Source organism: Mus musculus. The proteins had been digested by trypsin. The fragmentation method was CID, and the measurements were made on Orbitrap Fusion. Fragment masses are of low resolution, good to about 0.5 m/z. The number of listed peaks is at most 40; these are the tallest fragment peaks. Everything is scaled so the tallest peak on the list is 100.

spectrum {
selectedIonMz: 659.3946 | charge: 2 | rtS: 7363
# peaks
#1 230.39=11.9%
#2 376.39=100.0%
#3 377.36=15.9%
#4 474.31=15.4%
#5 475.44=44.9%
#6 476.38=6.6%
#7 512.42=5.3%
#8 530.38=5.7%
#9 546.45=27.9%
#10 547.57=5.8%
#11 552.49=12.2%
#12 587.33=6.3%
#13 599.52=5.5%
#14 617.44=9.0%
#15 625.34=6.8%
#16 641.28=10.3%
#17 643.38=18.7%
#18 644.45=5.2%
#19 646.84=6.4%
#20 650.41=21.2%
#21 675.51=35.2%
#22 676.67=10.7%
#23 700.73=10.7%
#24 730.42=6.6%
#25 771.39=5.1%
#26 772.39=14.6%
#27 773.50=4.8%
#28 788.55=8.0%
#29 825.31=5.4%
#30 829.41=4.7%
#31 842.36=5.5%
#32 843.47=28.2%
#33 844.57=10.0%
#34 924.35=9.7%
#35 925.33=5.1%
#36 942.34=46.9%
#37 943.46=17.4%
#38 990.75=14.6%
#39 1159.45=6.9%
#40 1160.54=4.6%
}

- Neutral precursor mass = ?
  With 1.00728 as the proton mass, (m/z − 1.00728) × 2 = 1316.775 Da.

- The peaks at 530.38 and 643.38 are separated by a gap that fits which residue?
  The separation is 113.00, consistent with leucine or isoleucine (L/I) at residue mass 113.08.

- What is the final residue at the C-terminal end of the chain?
  Lysine (K).

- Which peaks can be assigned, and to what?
  m/z 376.39: y1
m/z 377.36: y1 M+1
m/z 475.44: y2
m/z 476.38: y2 M+1
m/z 512.42: b5-H2O
m/z 530.38: b5
m/z 546.45: y3
m/z 547.57: y3 M+1
m/z 552.49: y8^2
m/z 625.34: b6-H2O
m/z 643.38: b6
m/z 644.45: b6 M+1
m/z 650.41: precursor-H2O^2
m/z 675.51: y4
m/z 676.67: y4 M+1
m/z 772.39: b7
m/z 773.50: b7 M+1
m/z 788.55: y5
m/z 843.47: b8
m/z 844.57: b8 M+1
m/z 990.75: y7

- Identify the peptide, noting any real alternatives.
  TLISDIEAVK[+229.1629] (very high)

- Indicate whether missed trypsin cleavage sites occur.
  The peptide contains none.

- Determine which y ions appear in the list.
  y1, y2, y3, y4, y5, y7 and y8.

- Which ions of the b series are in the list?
  b5, b6, b7 and b8.

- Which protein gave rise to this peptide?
  Tetraspanin-14 (Tspan14, Q8QZY6), residues 256 to 265.